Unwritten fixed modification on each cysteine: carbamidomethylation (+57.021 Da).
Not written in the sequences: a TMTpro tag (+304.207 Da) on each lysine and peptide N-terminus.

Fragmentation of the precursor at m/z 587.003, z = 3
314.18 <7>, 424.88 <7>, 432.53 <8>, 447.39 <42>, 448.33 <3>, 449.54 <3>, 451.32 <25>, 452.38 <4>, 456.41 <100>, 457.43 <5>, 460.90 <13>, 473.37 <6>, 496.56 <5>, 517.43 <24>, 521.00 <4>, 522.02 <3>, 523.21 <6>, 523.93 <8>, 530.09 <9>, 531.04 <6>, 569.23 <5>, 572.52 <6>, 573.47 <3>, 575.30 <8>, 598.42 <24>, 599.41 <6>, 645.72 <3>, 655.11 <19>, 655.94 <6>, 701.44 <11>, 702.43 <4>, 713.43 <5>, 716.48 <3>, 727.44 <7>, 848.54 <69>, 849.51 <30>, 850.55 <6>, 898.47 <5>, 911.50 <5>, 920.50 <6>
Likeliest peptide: APDLFPTDFK
Assignment confidence: confident, 99%
Elemental formula: C71[13C]14H129N13[15N]4O22
Theoretical neutral mass: 1757.9849 Da
Intensity explained: 72%
Bond coverage: 6 of 9
Organism: Homo sapiens
Precursor neutral mass: 1757.987 Da
Peak identities:
314.18 <7> n/a, 424.88 <7> b5 2+, 432.53 <8> n/a, 447.39 <42> y5-H2O 2+, 448.33 <3> n/a, 449.54 <3> n/a, 451.32 <25> y1, 452.38 <4> y1 M+1, 456.41 <100> y5 2+, 457.43 <5> n/a, 460.90 <13> n/a, 473.37 <6> b2, 496.56 <5> n/a, 517.43 <24> n/a, 521.00 <4> n/a, 522.02 <3> n/a, 523.21 <6> n/a, 523.93 <8> b7 2+, 530.09 <9> y6 2+, 531.04 <6> n/a, 569.23 <5> n/a, 572.52 <6> n/a, 573.47 <3> n/a, 575.30 <8> n/a, 598.42 <24> y2, 599.41 <6> y2 M+1, 645.72 <3> n/a, 655.11 <19> b9 2+, 655.94 <6> n/a, 701.44 <11> b4, 702.43 <4> b4 M+1, 713.43 <5> y3, 716.48 <3> n/a, 727.44 <7> n/a, 848.54 <69> b5, 849.51 <30> b5 M+1, 850.55 <6> n/a, 898.47 <5> n/a, 911.50 <5> y5, 920.50 <6> n/a

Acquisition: Organism of origin: Homo sapiens. Sample details: material: retina (macular punch inferior to fovea); mixed in multiplex: post-mortem interval 12 h and 18 h, 7 donors; fraction: high pH fraction 30% acetonitrile. Proteolysis was carried out with trypsin. The instrument was Orbitrap Eclipse, and the fragmentation method was CID. Expect fragment mass errors of up to 0.5 m/z.